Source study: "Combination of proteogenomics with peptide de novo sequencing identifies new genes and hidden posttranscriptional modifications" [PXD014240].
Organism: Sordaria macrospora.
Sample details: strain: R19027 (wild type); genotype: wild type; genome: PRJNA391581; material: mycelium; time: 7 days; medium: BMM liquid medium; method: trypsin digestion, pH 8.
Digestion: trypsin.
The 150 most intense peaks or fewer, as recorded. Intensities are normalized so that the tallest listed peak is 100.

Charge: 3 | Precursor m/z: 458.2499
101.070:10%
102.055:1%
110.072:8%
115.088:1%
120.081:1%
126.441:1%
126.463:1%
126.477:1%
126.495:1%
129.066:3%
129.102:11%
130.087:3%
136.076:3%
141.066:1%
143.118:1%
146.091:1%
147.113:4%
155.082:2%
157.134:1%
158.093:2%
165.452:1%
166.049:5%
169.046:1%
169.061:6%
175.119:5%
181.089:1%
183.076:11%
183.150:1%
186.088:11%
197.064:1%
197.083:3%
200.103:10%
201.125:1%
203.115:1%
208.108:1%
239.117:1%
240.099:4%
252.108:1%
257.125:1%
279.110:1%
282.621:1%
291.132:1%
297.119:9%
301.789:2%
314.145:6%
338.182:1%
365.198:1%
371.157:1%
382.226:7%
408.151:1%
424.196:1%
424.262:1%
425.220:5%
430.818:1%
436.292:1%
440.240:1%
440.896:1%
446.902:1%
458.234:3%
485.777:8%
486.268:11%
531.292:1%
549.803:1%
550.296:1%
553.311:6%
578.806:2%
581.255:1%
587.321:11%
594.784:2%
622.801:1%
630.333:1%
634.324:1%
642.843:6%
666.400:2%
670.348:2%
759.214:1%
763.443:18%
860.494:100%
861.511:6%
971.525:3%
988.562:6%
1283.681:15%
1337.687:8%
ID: AQGQQPPLKSYR
How sure: 99%
Chemical formula: C60H97N19O18 | Share of listed intensity explained: 71% | Bond coverage: 10 of 11 | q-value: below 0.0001 | Order not fixed by the main ion series: A1-Q2
Fragment assignments: 860.494 (y7+) | 763.443 (y6+) | 1283.681 (y11-H2O+) | 486.268 (y8-NH3++) | 587.321 (y10++) | 183.076 (b2-NH3+) | 186.088 (internal-QG) | 200.103 (b2+) | 101.070 (immonium Q) | 485.777 (y8-H2O++) | 382.226 (y6++) | 553.311 (y4+) | 988.562 (y8+) | 314.145 (internal-QGQ) | 642.843 (y11-NH3++) | 425.220 (y3+) | 175.119 (y1+) | 240.099 (b3-NH3+) | 971.525 (y8-NH3+) | 136.076 (immonium Y) | 158.093 (y1-NH3+) | 666.400 (y5+) | 578.806 (y10-NH3++) | 550.296 (y9-NH3++) | 436.292 (internal-PPLK) | 257.125 (b3+) | 239.117 (b3-H2O+) | 549.803 (y9-H2O++) | 338.182 (y2+)